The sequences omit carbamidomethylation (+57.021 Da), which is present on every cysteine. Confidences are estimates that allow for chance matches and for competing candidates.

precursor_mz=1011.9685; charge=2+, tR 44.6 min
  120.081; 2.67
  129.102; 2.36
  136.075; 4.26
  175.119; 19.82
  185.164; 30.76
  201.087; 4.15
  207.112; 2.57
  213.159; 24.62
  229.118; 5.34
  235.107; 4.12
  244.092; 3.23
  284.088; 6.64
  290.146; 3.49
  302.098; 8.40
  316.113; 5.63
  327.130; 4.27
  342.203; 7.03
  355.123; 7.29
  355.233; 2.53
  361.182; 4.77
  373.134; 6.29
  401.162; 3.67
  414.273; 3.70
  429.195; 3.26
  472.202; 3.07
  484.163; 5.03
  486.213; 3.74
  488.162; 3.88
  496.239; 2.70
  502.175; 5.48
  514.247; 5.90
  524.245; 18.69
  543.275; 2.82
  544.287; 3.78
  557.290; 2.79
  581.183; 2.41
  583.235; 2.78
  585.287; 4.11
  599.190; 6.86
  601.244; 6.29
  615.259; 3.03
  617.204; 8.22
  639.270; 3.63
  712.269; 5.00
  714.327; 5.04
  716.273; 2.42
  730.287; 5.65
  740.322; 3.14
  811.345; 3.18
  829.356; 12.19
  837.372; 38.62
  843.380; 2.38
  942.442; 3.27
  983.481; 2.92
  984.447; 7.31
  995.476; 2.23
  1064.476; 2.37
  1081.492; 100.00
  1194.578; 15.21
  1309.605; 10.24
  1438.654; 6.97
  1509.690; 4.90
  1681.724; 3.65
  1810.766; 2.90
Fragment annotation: {"175.119": "y1", "290.146": "y2", "361.182": "y3", "524.245": "y4", "639.270": "y5", "740.322": "y6", "837.372": "y7", "984.447": "y8", "1081.492": "y9", "1194.578": "y10", "1309.605": "y11", "1438.654": "y12", "1509.690": "y13", "1681.724": "y15", "1810.766": "y16", "213.159": "b2", "342.203": "b3", "514.247": "b5", "585.287": "b6", "714.327": "b7", "829.356": "b8", "942.442": "b9", "1064.476": "y9-NH3", "496.239": "b5-H2O", "811.345": "b8-H2O", "185.164": "a2", "557.290": "a6", "201.087": "int(AE)", "207.112": "int(YA-CO)", "229.118": "int(VE)", "235.107": "int(YA)", "244.092": "int(GDA)", "284.088": "int(EGD-H2O)", "302.098": "int(EGD)", "316.113": "int(DAE)", "373.134": "int(EGDA)", "429.195": "int(AEDL)", "120.081": "F immonium", "136.075": "Y immonium"}
Proposed peptide: IVEGDAEDLPFPTDYADR (99%)
Elemental formula: C89H131N21O33 | Monoisotopic mass: 2021.9218 Da | Precursor mass error: +0.3 ppm | Intensity explained: 80% | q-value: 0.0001 | Stretches of unproven order: I1-V2, G4-D5

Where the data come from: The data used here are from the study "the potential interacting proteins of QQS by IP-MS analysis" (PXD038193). Source organism: Arabidopsis thaliana. The sample: material: anthers; time: flower stage 12-15; genotype: QQS overexpression (35S:QQS-Flag); extract: anti-FLAG immunoprecipitation. Peptides were produced with trypsin as the protease. Measured on LTQ (HCD).